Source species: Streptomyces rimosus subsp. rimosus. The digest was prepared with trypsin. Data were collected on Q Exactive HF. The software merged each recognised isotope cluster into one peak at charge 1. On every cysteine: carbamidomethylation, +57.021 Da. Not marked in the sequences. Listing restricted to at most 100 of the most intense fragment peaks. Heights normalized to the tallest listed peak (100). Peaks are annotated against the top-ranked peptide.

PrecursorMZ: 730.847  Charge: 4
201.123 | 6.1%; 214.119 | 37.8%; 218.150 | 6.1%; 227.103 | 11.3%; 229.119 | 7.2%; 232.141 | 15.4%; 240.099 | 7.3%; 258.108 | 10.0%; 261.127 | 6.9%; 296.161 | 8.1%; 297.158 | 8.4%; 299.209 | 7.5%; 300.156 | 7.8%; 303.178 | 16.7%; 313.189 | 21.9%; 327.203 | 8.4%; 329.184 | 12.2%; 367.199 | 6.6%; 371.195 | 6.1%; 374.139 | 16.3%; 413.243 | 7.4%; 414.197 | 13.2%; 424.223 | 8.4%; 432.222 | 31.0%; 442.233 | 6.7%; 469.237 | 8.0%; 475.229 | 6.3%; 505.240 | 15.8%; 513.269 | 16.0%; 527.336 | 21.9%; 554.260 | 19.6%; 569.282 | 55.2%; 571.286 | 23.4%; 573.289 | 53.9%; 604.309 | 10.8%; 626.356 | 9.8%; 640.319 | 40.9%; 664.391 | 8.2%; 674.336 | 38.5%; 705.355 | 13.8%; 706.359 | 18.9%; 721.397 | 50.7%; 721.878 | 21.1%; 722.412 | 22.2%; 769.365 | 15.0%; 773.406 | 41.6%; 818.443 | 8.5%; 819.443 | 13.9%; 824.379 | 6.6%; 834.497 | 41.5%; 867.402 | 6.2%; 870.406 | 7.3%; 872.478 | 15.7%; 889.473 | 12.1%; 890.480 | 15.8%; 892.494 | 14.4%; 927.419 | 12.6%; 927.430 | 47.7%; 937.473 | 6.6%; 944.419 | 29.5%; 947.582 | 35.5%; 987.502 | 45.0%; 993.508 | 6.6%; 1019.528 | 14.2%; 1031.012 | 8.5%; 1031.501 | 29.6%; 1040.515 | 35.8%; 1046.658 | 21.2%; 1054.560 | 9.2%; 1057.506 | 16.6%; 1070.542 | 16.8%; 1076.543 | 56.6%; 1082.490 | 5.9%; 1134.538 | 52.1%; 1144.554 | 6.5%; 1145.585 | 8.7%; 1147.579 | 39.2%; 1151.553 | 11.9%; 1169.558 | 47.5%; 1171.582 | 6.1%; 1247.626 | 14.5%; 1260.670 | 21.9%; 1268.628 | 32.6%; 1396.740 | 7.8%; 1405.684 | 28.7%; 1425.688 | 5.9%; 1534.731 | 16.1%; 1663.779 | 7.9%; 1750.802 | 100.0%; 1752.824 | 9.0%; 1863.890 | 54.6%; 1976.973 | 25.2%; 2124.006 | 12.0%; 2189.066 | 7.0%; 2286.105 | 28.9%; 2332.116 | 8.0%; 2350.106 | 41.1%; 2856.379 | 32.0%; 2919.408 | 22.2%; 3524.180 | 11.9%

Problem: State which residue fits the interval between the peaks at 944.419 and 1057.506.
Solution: The spacing comes out at 113.087. That corresponds to leucine or isoleucine (L/I), residue mass 113.084.

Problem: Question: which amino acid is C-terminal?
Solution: R, arginine.

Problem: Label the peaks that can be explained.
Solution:
- 232.141: y2 +GR
- 303.178: y3 +A
- 432.222: y4 +E
- 569.282: y5 +H
- 640.319: y6 +A
- 769.365: y7 +E
- 870.406: y8 +T
- 927.430: y9 +G
- 1040.515: y10 +L
- 1169.558: y11 +E
- 1268.628: y12 +V
- 1405.684: y13 +H
- 469.237: y13³⁺
- 1534.731: y14 +E
- 1663.779: y15 +E
- 1750.802: y16 +S
- 1863.890: y17 +I
- 1976.973: y18 +I
- 2124.006: y19 +M(ox)
- 2350.106: y21 +PE
- 329.184: b3 +AKE
- 571.286: b5 +QN
- 944.419: b8 +PEM(ox)
- 1057.506: b9 +I
- 1151.553: y11-H2O
- 2189.066: y20-CH4SO
- 2286.105: y21-CH4SO
- 2332.116: y21-H2O
- 554.260: b5-NH3
- 993.508: b9-CH4SO
- 240.099: internal EAG-H2O
- 258.108: internal EAG
- 300.156: internal ELG
- 374.139: internal PEM(ox)

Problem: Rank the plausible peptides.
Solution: AKEQNPEM(ox)IISEEHVELGTEAHEAGR
Reliability: 99%

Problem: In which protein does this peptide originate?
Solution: PRC-barrel domain protein (SRIMR7_11620, A0ABY3YY85), residues 171 to 196.

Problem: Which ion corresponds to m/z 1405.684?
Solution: m/z 1405.684 is assigned as y13, that is, the last 13 residues (HVELGTEAHEAGR), charge 1+.

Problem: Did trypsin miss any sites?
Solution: 1 altogether: after K2.